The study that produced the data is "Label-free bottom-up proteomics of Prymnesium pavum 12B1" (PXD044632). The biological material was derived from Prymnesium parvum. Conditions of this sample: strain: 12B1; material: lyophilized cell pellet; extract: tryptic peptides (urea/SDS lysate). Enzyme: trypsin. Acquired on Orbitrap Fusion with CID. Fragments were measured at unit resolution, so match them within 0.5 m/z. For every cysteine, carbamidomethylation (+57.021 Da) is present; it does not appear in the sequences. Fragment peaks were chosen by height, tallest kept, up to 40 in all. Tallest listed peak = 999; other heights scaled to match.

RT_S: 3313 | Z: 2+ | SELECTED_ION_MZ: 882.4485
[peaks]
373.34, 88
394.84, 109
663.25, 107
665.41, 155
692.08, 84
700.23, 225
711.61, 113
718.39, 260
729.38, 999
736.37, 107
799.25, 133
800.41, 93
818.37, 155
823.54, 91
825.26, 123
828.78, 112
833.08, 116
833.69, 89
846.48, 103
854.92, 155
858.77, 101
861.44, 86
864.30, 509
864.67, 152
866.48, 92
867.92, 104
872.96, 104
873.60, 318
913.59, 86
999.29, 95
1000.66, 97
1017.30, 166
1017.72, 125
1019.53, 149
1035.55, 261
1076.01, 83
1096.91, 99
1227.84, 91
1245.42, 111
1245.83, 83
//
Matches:
  TSTASASGTSAIPVASVEK (confidence 90%)
Theoretical neutral mass: 1762.8949 Da; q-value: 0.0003; Organism: Prymnesium parvum; Neutral mass: 1762.882 Da
Peaks accounted for: 729.38: y7 | 873.60: precursor-H2O++ | 1035.55: b12 | 1245.42: y13 | 663.25: b8 | 1000.66: y10 | 913.59: y9